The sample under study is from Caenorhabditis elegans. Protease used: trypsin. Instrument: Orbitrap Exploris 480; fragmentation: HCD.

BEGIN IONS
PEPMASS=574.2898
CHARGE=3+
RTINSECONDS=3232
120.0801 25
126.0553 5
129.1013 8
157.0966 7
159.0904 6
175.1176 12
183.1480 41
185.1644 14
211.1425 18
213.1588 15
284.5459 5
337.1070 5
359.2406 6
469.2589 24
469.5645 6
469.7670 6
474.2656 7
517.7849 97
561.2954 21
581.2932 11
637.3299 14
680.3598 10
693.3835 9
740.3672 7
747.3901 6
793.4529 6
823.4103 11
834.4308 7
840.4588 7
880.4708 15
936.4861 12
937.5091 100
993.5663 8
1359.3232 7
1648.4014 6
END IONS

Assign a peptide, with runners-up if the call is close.
IPM[+15.9949]IPDGFSSVSDALR - very high, 99%

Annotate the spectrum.
immonium F 120.0801; y1 175.1176; a2 183.1480; b2 211.1425; y3 359.2406; y4 474.2656; y5 561.2954; b7 740.3672; y7 747.3901; y8 834.4308

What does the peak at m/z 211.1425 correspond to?
That peak, m/z 211.1425, is b2: the first 2 residues (IP), charge 1+.

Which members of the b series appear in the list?
b2 and b7.